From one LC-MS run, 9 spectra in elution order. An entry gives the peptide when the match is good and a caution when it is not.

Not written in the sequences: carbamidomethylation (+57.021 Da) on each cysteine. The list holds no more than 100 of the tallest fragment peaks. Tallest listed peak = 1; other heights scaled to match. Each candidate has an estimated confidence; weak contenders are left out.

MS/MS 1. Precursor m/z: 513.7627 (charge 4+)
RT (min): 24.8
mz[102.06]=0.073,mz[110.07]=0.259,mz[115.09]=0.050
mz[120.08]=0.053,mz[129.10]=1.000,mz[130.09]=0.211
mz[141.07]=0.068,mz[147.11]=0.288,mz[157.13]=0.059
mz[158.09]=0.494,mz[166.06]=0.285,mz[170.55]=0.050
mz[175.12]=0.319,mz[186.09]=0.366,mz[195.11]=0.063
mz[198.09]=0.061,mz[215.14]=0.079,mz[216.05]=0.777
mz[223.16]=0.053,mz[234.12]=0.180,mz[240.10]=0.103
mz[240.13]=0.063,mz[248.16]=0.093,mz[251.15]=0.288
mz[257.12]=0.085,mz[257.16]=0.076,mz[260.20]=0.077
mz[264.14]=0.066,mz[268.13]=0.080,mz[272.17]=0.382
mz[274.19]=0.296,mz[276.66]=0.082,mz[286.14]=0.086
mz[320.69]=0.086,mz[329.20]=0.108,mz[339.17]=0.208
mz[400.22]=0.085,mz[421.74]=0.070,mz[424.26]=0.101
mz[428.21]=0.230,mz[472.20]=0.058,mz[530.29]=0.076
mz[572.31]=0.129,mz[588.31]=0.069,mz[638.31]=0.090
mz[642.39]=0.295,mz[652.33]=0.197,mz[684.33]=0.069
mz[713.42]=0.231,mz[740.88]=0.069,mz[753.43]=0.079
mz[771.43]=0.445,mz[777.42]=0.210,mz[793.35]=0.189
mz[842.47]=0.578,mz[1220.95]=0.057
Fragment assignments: no ion series assigned
What it could be: none found

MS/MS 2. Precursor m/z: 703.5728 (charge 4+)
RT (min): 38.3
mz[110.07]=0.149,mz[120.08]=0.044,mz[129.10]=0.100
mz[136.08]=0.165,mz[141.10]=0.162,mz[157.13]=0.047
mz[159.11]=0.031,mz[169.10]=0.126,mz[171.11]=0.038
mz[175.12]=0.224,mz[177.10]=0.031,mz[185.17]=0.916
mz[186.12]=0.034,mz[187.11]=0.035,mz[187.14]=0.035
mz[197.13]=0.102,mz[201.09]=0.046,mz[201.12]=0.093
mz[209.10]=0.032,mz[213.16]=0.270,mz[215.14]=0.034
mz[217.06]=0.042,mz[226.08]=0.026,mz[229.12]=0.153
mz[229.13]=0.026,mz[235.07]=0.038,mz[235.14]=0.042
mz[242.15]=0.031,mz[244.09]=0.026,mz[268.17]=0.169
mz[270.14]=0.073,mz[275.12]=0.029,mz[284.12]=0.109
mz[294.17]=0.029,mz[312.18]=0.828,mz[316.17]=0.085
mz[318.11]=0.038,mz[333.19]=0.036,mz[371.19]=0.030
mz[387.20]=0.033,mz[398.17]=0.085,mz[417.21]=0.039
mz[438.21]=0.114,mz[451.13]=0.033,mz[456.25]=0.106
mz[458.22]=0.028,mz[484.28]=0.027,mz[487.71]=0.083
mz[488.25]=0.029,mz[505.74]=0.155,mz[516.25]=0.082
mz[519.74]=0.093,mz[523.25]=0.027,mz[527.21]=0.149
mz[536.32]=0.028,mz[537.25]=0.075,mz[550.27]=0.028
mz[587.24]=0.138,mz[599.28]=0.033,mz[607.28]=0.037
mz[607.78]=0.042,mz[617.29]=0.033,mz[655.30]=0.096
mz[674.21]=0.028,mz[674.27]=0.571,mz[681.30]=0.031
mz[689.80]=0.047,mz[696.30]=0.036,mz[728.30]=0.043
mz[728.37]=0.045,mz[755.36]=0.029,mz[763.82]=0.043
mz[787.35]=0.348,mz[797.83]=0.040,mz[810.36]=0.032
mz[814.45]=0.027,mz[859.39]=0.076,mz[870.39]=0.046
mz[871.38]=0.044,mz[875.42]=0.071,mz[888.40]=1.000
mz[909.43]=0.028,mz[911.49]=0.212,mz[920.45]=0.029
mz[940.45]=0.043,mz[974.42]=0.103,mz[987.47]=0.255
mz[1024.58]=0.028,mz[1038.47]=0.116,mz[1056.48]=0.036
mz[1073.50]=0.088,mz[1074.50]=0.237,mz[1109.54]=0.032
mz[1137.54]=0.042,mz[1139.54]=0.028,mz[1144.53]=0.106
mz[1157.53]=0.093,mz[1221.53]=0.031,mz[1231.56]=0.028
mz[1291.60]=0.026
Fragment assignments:
110.07,imm. H
120.08,imm. F
141.10,int PA-28
159.11,int SV-28
169.10,int PA
171.11,int VA
175.12,y1
185.17,a2
186.12,int KG
187.11,int SV
187.14,int TL-28
197.13,int VP
201.12,int VT
213.16,b2
215.14,int TL
217.06,int SM(ox)-18
226.08,int NE-18
235.07,int SM(ox)
244.09,int NE
268.17,int VPA
284.12,int PAD
294.17,y2-18
312.18,y2
398.17,int PADN
527.21,int PADNE
587.24,y4
655.30,int PADNEK
674.27,y5
696.30,y12-64^2+
728.30,y12^2+
763.82,y13^2+
787.35,y6
870.39,y7-18
871.38,y7-17
888.40,y7
987.47,y8
1074.50,y9
1157.53,y10-64
1221.53,y10
What it could be:
1. LVPADNEKGFDVASM(ox)M(ox)SVTLSCDHR: 99%
Chemical formula: C116H187N33O42S3
Explained intensity: 66%
Protein's organism: Homo sapiens
Stretches of unproven order: L1-V2, P3-V12, S14-M15, C22-D23

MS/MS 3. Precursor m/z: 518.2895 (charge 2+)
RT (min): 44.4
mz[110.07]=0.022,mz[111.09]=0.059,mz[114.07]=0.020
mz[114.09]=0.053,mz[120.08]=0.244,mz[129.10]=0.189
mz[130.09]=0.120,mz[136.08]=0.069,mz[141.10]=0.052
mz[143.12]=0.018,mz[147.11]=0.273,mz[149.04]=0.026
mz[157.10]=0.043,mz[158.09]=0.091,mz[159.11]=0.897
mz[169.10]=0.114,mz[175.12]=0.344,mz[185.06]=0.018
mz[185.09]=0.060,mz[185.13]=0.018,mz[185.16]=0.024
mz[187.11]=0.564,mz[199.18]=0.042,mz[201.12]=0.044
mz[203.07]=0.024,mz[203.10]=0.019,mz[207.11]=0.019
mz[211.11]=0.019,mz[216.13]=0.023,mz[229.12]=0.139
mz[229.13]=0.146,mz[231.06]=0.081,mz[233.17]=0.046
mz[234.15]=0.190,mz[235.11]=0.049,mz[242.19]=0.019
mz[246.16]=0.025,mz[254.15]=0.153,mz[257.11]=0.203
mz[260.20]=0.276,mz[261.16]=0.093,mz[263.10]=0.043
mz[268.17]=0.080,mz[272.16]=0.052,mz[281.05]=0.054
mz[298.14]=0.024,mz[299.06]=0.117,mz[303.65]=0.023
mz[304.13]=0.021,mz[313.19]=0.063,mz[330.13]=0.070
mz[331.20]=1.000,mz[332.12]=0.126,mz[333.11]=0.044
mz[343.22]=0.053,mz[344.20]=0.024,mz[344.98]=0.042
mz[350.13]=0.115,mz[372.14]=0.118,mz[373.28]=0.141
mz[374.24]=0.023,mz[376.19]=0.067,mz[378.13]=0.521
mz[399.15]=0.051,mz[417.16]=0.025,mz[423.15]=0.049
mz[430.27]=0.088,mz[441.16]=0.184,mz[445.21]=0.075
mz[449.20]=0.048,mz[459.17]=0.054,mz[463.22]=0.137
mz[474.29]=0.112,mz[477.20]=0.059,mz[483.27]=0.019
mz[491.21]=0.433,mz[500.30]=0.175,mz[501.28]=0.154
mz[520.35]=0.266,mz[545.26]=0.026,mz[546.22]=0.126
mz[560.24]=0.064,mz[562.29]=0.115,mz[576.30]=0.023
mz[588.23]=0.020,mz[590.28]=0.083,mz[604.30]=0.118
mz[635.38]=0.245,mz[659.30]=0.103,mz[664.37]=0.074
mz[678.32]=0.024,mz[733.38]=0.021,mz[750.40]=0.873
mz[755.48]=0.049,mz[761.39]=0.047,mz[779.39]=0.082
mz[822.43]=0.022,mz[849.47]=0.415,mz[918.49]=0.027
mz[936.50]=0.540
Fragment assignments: no ion series assigned
What it could be: no confident match

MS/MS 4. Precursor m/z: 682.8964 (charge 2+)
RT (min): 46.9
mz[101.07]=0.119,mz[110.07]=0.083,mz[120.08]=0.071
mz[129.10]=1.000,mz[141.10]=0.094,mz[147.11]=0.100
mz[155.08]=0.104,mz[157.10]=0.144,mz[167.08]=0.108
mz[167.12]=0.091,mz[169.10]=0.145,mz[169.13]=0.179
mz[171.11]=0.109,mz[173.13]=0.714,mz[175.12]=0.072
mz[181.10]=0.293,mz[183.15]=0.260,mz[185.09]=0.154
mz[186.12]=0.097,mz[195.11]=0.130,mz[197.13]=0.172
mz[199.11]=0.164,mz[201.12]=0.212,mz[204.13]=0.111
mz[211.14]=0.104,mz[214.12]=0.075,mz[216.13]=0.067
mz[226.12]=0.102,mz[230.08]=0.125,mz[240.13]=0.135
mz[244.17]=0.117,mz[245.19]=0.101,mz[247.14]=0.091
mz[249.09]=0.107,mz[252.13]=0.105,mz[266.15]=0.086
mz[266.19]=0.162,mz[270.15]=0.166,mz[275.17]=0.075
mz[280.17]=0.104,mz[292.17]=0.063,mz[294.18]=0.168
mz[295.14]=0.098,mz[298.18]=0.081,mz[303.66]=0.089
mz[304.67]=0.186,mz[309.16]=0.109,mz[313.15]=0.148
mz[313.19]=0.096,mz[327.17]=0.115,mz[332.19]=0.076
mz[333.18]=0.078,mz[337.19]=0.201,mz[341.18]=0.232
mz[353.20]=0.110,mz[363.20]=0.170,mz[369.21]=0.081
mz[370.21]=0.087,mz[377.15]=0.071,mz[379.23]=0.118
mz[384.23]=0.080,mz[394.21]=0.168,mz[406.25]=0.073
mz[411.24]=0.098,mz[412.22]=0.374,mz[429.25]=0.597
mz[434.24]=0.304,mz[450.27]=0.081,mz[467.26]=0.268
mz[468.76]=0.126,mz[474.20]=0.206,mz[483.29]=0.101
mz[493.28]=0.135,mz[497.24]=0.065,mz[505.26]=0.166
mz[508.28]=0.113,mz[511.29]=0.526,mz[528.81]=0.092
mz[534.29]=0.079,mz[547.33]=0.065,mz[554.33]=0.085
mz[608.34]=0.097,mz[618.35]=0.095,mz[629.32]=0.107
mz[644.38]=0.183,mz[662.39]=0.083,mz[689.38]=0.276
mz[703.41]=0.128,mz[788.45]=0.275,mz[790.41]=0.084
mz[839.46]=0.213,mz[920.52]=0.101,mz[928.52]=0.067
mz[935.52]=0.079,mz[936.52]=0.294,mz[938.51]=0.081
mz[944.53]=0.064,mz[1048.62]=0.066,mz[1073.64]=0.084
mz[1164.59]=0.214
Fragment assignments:
245.19,y2
292.17,b2
493.28,y4
528.81,y9-17^2+
534.29,b4
608.34,b10-18^2+
644.38,b5-18
662.39,b5
703.41,y6
1073.64,y9
What it could be:
1. KYLEKPITM(ox)LL: 90%
Chemical formula: C64H109N13O17S
Explained intensity: 7%
Protein's organism: Homo sapiens
Stretches of unproven order: K1-Y2, L3-E4, P6-I7, T8-M9

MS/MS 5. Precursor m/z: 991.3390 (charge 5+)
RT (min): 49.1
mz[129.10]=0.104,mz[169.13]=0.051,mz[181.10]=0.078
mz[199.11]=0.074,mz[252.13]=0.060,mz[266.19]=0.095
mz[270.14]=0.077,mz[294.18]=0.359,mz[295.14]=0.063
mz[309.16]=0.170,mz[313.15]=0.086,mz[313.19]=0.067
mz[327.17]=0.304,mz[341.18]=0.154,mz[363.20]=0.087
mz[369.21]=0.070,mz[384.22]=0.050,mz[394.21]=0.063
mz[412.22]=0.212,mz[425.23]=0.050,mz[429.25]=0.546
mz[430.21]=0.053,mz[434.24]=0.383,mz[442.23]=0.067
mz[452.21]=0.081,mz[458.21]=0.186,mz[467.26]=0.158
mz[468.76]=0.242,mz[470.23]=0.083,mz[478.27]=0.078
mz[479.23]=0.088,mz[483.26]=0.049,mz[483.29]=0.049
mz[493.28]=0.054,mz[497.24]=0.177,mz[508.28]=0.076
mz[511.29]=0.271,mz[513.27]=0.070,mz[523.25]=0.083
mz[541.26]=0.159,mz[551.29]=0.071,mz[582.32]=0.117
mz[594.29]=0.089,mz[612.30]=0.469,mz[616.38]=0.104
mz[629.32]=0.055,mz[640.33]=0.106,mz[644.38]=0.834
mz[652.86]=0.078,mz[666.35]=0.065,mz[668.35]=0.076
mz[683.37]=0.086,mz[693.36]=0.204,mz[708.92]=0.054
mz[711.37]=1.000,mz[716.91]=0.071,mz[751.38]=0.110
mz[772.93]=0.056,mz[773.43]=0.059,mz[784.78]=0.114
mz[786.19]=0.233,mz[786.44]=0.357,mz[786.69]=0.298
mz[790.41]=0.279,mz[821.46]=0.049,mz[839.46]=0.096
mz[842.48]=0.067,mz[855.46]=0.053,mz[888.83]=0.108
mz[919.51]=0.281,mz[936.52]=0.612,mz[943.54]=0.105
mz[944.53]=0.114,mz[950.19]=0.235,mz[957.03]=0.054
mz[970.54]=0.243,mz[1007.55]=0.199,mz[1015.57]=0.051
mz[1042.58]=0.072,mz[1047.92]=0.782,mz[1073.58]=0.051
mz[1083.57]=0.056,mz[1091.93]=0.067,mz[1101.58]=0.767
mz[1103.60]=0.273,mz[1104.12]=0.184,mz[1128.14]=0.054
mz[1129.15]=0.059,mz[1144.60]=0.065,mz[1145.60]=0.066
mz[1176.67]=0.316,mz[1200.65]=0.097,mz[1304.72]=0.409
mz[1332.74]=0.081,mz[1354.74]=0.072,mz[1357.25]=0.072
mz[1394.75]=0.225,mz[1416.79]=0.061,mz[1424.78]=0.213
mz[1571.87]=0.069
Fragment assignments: no ion series assigned
What it could be: no confident match

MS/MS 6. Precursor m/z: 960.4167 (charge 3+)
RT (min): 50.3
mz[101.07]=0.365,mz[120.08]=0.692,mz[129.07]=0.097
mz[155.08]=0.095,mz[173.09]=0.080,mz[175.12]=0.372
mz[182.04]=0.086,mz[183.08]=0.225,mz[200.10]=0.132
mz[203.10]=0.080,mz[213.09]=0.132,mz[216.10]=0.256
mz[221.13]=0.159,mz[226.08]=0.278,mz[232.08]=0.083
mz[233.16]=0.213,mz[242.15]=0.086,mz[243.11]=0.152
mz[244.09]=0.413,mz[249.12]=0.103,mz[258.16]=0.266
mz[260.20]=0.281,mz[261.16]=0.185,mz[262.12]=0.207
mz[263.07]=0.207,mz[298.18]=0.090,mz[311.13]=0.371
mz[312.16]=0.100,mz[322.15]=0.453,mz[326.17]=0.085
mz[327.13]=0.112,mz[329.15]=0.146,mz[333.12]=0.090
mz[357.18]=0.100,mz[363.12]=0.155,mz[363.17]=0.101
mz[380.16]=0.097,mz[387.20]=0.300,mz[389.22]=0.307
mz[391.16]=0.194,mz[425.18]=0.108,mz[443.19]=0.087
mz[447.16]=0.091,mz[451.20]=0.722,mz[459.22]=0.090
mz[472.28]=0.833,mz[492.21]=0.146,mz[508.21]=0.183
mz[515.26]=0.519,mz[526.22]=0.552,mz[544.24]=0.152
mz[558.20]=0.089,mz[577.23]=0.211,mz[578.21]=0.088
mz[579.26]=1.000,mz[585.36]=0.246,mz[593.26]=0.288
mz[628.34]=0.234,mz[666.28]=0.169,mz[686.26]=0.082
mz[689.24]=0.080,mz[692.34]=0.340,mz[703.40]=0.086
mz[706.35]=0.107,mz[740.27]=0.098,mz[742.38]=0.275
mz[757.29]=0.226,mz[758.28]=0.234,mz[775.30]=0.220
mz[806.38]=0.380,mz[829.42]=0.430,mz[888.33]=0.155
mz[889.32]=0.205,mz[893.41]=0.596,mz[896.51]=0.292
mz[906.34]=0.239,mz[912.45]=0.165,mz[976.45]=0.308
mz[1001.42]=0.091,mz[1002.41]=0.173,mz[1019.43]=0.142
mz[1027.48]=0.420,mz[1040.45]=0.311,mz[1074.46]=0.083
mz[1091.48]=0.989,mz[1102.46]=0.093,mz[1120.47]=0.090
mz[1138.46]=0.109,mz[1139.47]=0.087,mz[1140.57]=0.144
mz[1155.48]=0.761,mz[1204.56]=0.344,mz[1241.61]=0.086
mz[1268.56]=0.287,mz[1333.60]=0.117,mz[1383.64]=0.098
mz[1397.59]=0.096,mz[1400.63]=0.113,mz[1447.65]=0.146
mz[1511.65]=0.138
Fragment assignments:
101.07,imm. Q
120.08,imm. F
173.09,a2
175.12,y1
183.08,b2-18
200.10,int AQ
203.10,int TT
216.10,int NT
221.13,int TF-28
226.08,int NE-18
232.08,int CA
242.15,int IQ
243.11,int QN
244.09,int NE
249.12,int TF
258.16,y2-64
262.12,int FN
263.07,int DM(ox)
311.13,b3-18
322.15,y2
329.15,b3
333.12,int TCA
357.18,int NEI
363.12,int CAM
363.17,int TFN
387.20,y3-64
391.16,int FNE
425.18,b4-18
443.19,b4
447.16,int NTCA
451.20,y3
492.21,int TFNE
515.26,y4-64
526.22,b5-18
544.24,b5
579.26,y4
628.34,y5-64
686.26,b6-18
692.34,y5
742.38,y6-64
757.29,b7-18
758.28,b7-17
775.30,b7
806.38,y6
829.42,y7-64
888.33,b8-18
889.32,b8-17
893.41,y7
906.34,b8
976.45,y8-64
1001.42,b9-18
1002.41,b9-17
1019.43,b9
1040.45,y8
1091.48,y9-64
1102.46,b10-18
1120.47,b10
1138.46,y9-17
1155.48,y9
1204.56,y10-64
1268.56,y10
1333.60,y11-64
1397.59,y11
1447.65,y12-64
1511.65,y12
What it could be:
1. EAQNTCAMLTTFNEIDM(ox)SNIQEM(ox)R: 99%
Chemical formula: C115H187N33O45S4
Explained intensity: 74%
Protein's organism: Homo sapiens
Stretches of unproven order: E1-Q3, C6-A7, T11-F12
Probable second peptide in the scan: FLQMCNDDPDVLPDLK (2+), giving y2 260.20, b2 261.16, b3 389.22, y4 472.28, y5 585.36, y8 896.51

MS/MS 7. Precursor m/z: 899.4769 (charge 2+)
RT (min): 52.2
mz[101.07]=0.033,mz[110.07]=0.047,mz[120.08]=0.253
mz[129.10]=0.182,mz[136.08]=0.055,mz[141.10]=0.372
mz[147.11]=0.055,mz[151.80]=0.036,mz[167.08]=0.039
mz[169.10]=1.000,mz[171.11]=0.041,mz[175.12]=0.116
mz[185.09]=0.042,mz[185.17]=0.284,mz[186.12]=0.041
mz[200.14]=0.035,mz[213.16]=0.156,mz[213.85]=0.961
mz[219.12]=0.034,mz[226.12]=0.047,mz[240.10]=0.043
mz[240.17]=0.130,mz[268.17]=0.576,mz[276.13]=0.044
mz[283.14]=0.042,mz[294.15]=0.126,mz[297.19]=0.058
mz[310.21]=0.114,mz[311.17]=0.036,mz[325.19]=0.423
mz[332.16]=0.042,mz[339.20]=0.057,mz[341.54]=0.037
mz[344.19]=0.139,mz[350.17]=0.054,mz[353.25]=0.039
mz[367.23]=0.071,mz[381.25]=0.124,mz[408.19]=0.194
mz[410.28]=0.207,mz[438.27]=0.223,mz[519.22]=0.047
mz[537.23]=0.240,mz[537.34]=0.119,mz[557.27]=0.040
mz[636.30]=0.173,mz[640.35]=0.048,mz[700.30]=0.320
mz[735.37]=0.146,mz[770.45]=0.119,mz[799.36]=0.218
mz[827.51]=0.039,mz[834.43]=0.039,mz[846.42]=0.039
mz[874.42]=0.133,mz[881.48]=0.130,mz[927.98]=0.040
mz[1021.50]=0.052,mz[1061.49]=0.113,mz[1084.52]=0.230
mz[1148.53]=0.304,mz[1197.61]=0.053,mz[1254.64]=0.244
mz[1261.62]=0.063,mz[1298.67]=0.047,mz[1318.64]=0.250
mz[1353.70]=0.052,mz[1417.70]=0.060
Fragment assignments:
129.10,y1-18
136.08,imm. Y
147.11,y1
185.17,a2
213.16,b2
268.17,int PAV
294.15,y2
310.21,b3
325.19,int PAVG
332.16,int SYV-18
344.19,y3-64
350.17,int SYV
353.25,a4
381.25,b4
408.19,y3
438.27,int PAVGI
519.22,y4-18
537.23,y4
537.34,b6
636.30,y5-64
700.30,y5
735.37,y6-64
799.36,y6
834.43,y7-64
1061.49,y8
1084.52,y9-64
1148.53,y9
1197.61,y10-64
1254.64,y11-64
1261.62,y10
1318.64,y11
1353.70,y12-64
1417.70,y12
What it could be:
1. VLPAVGISYVVYENM(ox)K: 99%
Chemical formula: C83H132N18O24S
Explained intensity: 55%
Protein's organism: Homo sapiens
Stretches of unproven order: V1-L2, Y9-V10

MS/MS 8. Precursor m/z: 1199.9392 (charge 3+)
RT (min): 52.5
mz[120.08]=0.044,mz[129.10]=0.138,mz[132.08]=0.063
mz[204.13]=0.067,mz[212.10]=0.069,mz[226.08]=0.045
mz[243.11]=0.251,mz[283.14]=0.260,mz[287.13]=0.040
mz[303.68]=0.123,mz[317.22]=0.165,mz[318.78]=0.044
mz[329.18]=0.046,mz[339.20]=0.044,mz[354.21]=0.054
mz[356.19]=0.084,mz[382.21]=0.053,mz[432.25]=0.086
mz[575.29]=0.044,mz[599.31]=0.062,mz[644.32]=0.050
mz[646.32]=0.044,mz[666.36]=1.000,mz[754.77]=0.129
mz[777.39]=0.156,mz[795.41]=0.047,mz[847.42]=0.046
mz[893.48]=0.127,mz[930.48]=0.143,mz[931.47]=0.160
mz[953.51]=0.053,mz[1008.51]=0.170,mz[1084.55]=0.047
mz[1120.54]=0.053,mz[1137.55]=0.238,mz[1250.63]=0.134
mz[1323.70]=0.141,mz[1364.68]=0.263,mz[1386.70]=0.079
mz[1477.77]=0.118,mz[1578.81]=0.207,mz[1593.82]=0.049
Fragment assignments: no ion series assigned
What it could be: not identified

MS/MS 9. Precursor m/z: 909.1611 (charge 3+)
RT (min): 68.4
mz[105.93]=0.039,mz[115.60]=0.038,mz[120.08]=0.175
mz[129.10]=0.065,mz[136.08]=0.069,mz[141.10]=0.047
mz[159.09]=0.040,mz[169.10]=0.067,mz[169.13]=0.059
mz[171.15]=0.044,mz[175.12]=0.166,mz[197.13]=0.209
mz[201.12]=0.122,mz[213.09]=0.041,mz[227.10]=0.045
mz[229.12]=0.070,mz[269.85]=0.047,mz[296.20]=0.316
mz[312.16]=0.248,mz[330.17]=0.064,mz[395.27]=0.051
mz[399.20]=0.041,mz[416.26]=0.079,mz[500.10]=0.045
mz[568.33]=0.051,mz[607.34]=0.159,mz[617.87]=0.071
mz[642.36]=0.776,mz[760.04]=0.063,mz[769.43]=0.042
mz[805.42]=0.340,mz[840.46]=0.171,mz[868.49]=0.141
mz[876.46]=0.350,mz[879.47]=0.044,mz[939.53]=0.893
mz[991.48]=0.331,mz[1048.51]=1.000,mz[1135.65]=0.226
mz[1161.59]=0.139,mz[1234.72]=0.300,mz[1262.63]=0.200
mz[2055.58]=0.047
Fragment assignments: no ion series assigned
What it could be: unknown

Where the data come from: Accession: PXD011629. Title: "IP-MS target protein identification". Antibody cross-linked to CNBr-activated Sepharose 4B, pull-down from membrane or nuclear extracts; target band excised from Coomassie-stained SDS-PAGE, in-gel digested; LC-MS/MS on Q Exactive or LTQ Orbitrap Velos. The sample: material: SDS-PAGE gel band of immunoprecipitate; treatment: immunoprecipitation with monoclonal antibody; extract: antibody pull-down, in-gel digest. The proteins were cleaved with trypsin. Fragment ions were generated by HCD.